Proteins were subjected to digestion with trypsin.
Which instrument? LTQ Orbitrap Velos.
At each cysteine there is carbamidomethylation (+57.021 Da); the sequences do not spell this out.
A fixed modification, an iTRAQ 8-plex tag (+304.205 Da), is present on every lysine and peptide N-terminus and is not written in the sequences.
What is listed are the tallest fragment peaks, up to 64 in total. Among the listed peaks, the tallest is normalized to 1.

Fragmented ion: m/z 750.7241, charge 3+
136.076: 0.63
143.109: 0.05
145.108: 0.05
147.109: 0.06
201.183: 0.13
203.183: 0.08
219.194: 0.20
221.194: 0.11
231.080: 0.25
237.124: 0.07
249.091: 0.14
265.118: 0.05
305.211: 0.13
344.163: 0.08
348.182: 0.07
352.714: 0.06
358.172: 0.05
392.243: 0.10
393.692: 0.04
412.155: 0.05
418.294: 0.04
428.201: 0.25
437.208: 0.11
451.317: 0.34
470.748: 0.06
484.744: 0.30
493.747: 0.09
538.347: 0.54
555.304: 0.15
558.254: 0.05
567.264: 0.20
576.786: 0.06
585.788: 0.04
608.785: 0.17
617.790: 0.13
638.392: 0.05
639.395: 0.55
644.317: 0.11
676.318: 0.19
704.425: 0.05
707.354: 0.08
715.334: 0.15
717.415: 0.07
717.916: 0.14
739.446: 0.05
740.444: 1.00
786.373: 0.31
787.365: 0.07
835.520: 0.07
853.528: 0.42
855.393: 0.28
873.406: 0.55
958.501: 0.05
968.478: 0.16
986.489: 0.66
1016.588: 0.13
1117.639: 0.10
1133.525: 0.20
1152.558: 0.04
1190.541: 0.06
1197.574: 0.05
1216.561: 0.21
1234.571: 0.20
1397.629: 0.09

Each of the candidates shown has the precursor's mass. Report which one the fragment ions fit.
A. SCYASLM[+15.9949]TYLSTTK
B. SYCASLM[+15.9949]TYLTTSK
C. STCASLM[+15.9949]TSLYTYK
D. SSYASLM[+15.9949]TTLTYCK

Answer: B
Matching the b and y ions to the spectrum gives 13 for A, 16 for B, 2 for C and 2 for D.

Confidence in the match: confident, 99%
Explained peaks: {"immonium Y": 136.08, "internal M[+15.9949]T-H2O": 231.08, "internal TY-CO": 237.12, "internal M[+15.9949]T": 249.09, "internal TY": 265.12, "tag ion": 305.21, "b1": 392.24, "internal M[+15.9949]TY": 412.16, "y1": 451.32, "y2": 538.35, "b2": 555.30, "y3": 639.40, "b3": 715.33, "y4": 740.44, "b4": 786.37, "y5-H2O": 835.52, "y5": 853.53, "b5-H2O": 855.39, "b5": 873.41, "b6-H2O": 968.48, "b6": 986.49, "y6": 1016.59, "y7": 1117.64, "b7": 1133.53, "b8-H2O": 1216.56, "b8": 1234.57, "b9": 1397.63}